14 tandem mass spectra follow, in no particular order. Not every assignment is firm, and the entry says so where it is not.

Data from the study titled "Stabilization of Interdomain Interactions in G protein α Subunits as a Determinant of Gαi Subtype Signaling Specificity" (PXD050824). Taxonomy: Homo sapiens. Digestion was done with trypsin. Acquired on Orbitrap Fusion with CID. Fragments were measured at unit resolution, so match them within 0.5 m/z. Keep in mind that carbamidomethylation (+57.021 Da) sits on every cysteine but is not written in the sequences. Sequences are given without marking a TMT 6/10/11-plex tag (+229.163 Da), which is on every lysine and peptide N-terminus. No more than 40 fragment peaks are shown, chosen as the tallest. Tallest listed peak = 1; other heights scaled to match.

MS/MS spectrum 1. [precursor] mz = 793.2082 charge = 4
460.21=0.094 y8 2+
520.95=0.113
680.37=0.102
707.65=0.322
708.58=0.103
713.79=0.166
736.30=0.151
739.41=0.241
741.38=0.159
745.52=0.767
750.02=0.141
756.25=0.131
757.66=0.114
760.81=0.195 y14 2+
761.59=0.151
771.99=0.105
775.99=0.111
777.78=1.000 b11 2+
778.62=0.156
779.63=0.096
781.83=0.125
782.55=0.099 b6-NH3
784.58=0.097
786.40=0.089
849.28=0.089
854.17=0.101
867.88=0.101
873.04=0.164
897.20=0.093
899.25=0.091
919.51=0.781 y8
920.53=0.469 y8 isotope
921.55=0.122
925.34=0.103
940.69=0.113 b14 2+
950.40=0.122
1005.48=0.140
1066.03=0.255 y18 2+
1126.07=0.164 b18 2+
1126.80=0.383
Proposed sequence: QVAITGQLGVKPQTGNSIPLTATNFR, probability 60%; else anything else, probability 40%
Measured neutral mass: 3168.804 Da

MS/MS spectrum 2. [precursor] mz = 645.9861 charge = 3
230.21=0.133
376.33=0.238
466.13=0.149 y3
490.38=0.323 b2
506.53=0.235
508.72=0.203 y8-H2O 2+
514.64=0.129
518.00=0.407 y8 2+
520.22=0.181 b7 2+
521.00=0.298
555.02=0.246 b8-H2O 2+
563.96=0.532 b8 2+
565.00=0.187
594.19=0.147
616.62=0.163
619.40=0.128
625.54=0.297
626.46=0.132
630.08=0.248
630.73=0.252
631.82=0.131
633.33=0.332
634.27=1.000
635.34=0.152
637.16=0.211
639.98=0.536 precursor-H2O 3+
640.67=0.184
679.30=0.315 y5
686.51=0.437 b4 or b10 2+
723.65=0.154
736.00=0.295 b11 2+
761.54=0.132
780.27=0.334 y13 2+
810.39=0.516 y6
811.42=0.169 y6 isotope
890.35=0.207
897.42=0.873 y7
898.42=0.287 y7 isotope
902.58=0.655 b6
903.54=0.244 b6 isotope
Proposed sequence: FIPVTDHSMNVCMR, probability 99%
Elemental formula: C80[13C]4H135N22[15N]O23S3
Monoisotopic mass: 1934.9368 Da
Error: -0.2 ppm
Intensity explained: 57%
Backbone bonds with an ion: 7 of 13
Measured neutral mass: 1934.936 Da

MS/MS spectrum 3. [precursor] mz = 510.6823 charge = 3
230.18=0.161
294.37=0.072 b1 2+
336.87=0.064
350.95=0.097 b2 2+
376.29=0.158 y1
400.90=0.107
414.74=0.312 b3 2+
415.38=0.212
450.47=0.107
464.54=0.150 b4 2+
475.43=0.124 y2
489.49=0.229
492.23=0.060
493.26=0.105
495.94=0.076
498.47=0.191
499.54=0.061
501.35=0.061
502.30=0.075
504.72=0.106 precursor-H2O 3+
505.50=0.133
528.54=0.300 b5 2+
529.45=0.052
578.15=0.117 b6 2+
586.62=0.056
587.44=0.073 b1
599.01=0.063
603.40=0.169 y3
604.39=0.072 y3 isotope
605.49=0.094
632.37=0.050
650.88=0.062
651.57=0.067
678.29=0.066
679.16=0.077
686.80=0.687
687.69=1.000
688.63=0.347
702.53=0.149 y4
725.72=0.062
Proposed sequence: KLQVQVK, probability 98%
Elemental formula: C62[13C]12H131N14[15N]3O16
Monoisotopic mass: 1529.0273 Da
Error: -1.5 ppm
Intensity explained: 31%
Backbone bonds with an ion: 6 of 6
Measured neutral mass: 1529.025 Da

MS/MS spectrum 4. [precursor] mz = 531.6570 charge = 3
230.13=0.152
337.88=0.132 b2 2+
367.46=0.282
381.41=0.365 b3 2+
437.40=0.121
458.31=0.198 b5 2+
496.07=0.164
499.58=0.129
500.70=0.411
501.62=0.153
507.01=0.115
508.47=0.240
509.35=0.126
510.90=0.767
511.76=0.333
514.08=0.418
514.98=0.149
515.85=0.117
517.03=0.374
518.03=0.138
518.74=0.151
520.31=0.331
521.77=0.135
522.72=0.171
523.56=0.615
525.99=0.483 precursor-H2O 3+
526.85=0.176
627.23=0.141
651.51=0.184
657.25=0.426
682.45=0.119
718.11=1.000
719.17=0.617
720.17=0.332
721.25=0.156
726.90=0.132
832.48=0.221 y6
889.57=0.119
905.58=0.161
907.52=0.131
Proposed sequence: KSSPGTSNK, probability 85%; else anything else, probability 15%
Elemental formula: C60[13C]12H124N15[15N]3O21
Monoisotopic mass: 1591.9502 Da
Error: -0.6 ppm
Intensity explained: 13%
Backbone bonds with an ion: 3 of 8
Measured neutral mass: 1591.949 Da

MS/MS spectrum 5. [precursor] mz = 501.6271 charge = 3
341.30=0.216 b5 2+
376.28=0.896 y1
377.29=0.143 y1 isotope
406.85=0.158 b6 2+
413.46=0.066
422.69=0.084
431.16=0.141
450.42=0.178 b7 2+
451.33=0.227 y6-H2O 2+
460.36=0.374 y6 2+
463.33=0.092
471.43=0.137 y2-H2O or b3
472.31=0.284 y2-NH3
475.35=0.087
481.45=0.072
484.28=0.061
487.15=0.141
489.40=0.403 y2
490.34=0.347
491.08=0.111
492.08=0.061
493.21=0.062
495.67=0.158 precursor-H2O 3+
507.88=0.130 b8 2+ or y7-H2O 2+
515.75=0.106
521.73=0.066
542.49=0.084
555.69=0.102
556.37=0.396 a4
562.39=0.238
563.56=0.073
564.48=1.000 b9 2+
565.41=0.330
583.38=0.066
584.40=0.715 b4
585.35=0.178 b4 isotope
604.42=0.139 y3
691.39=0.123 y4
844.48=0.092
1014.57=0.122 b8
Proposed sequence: SPGLPMSDLK, probability 99%
Elemental formula: C61[13C]8H117N13[15N]2O19S
Monoisotopic mass: 1501.8580 Da
Error: +1.0 ppm
Intensity explained: 71%
Backbone bonds with an ion: 6 of 9
Measured neutral mass: 1501.859 Da

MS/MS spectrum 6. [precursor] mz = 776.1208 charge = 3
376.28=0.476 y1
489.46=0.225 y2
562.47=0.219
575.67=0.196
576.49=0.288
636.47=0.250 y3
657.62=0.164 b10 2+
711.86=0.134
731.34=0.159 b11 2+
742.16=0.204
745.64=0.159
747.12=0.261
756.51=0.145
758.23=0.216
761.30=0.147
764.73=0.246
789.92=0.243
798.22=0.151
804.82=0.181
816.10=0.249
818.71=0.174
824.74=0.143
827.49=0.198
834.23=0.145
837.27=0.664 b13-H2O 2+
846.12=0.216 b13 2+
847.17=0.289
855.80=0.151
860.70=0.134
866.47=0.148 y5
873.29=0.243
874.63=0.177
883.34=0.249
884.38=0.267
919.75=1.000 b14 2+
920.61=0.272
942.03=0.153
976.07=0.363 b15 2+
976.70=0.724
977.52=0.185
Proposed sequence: LLQDPLGLAYFTEFLK, probability 90%
Elemental formula: C107[13C]8H178N20[15N]2O28
Monoisotopic mass: 2325.3390 Da
Error: +0.7 ppm
Intensity explained: 36%
Backbone bonds with an ion: 5 of 15
Measured neutral mass: 2325.341 Da

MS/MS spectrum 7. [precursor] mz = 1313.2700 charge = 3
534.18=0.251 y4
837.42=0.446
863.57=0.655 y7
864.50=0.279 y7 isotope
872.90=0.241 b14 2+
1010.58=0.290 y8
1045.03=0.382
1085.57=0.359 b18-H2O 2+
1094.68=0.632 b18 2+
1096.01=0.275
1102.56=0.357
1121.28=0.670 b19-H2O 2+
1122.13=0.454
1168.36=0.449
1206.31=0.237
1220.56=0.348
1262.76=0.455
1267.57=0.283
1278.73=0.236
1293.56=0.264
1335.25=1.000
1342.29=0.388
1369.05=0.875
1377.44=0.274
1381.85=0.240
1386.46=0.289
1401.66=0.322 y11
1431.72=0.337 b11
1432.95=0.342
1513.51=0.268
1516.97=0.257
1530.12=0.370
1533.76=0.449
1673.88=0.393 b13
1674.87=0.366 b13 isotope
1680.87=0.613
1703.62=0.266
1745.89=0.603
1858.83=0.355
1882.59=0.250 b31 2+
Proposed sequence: QLTQDDDTDAVEIAIDNTAFMDEFFSEIEETR, probability 60%; else anything else, probability 40%
Measured neutral mass: 3936.788 Da

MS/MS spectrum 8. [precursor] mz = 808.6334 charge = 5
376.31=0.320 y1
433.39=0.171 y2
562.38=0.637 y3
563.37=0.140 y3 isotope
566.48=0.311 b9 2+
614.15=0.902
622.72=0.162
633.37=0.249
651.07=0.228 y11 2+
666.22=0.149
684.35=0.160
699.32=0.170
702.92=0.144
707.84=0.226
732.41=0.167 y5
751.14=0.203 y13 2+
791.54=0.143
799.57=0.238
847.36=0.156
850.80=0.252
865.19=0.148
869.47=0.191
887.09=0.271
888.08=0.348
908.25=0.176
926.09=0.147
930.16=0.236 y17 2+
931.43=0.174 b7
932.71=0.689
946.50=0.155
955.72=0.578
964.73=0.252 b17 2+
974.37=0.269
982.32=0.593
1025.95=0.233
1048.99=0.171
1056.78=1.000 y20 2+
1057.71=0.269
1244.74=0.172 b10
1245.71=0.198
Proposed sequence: GEETGIDVTLPTGEVTVPGVSGDVSLPEIATGGLEGK, probability 90%
Elemental formula: C170[13C]8H294N40[15N]2O63
Monoisotopic mass: 4038.1302 Da
Error: +0.1 ppm
Intensity explained: 35%
Backbone bonds with an ion: 11 of 36
Measured neutral mass: 4038.131 Da

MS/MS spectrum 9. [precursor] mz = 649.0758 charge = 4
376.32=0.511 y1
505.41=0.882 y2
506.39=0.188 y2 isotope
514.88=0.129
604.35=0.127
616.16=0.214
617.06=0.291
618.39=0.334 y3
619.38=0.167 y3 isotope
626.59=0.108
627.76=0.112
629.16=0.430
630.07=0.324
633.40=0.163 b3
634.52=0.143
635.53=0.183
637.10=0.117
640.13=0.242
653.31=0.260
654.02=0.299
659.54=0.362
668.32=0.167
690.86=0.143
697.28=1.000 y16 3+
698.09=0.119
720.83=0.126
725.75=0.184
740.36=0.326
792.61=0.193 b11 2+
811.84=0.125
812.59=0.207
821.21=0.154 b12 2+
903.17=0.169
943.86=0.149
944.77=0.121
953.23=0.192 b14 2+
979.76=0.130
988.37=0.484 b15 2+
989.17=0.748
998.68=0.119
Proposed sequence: M(ox)QQYTEHFMAAGYTAIEK, probability 70%; else MQQYTEHFM(ox)AAGYTAIEK, probability 20%
The site of the modification is ambiguous.
Measured neutral mass: 2592.274 Da

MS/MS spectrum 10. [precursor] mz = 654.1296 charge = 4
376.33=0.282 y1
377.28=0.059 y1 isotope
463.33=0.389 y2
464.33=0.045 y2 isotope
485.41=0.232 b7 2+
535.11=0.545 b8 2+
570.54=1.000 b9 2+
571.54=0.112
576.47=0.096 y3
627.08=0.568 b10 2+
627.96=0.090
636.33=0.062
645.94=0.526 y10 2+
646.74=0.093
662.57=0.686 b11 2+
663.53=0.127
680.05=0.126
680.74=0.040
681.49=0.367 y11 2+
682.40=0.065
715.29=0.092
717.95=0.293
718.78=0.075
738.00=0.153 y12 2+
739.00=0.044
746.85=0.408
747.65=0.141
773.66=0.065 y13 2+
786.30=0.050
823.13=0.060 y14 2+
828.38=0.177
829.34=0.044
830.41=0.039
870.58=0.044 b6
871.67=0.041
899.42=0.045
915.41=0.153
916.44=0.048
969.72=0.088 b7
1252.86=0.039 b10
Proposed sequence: LSVLDLVVALAPCADEAAISK, probability 99%
Elemental formula: C111[13C]8H203N25[15N]2O35S
Monoisotopic mass: 2612.4865 Da
Error: +1.1 ppm
Intensity explained: 69%
Backbone bonds with an ion: 9 of 20
Measured neutral mass: 2612.489 Da

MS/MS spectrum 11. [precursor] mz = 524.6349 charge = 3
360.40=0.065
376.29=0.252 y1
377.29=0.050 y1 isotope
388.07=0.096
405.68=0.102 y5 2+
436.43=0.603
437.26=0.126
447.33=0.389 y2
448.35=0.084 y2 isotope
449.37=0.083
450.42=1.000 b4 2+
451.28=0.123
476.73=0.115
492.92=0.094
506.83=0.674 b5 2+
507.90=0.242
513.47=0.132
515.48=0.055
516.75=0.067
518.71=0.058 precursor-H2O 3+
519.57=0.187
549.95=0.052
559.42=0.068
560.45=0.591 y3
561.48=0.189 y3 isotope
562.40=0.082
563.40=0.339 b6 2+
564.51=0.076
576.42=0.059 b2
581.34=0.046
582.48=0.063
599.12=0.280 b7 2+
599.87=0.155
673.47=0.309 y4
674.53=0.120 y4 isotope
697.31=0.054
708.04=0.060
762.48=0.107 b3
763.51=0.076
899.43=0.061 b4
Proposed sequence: WCWHLLAK, probability 99%
Elemental formula: C70[13C]8H116N16[15N]2O14S
Monoisotopic mass: 1570.8848 Da
Error: -1.2 ppm
Intensity explained: 63%
Backbone bonds with an ion: 6 of 7
Measured neutral mass: 1570.883 Da

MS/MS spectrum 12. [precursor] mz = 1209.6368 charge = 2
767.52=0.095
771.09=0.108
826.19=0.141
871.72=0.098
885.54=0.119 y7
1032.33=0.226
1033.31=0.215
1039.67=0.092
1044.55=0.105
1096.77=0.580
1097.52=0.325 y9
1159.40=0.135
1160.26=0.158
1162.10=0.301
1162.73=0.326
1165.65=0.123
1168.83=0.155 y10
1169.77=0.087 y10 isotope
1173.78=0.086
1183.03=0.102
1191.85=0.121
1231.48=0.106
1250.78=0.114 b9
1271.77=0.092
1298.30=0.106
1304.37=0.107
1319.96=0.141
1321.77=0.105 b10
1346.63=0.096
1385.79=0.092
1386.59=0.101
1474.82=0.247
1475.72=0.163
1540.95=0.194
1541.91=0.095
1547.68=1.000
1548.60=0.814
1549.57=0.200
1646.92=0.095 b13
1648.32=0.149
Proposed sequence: QSSANLLCFAPDLIINEQR, probability 90%
Elemental formula: C102[13C]4H173N28[15N]O33S
Monoisotopic mass: 2417.2576 Da
Error: +0.6 ppm
Intensity explained: 13%
Backbone bonds with an ion: 4 of 18
Measured neutral mass: 2417.259 Da

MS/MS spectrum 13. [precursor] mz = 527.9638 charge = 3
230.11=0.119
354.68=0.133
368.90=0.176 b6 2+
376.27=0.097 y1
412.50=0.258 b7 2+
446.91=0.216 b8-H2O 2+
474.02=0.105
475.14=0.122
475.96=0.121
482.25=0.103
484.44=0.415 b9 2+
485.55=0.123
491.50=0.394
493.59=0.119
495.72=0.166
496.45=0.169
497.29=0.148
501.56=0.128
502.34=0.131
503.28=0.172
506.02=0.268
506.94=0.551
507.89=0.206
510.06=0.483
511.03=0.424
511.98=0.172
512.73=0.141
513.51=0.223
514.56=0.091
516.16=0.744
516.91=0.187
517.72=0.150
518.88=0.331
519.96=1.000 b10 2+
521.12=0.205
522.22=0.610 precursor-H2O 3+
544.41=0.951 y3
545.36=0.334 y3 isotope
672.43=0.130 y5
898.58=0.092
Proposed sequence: TPGGGHSSGAPAK, probability 99%
Elemental formula: C62[13C]8H114N18[15N]2O21
Monoisotopic mass: 1580.8676 Da
Error: +1.2 ppm
Intensity explained: 39%
Backbone bonds with an ion: 6 of 12
Measured neutral mass: 1580.870 Da

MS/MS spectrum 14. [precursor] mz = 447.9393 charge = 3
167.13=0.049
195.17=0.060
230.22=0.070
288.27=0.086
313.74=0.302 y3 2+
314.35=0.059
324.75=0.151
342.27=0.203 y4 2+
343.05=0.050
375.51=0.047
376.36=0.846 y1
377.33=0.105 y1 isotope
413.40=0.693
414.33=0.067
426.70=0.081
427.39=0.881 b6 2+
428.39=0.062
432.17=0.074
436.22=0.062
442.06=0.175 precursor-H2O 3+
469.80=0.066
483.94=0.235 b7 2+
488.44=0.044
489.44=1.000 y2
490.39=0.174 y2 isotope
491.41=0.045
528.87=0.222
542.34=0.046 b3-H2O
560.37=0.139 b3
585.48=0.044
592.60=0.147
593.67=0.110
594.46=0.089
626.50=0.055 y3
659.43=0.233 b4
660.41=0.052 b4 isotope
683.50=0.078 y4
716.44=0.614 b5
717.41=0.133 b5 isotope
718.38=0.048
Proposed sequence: GWSVGHLK, probability 99%
Elemental formula: C57[13C]8H102N14[15N]2O14
Monoisotopic mass: 1340.7971 Da
Error: -0.7 ppm
Intensity explained: 69%
Backbone bonds with an ion: 5 of 7
Measured neutral mass: 1340.796 Da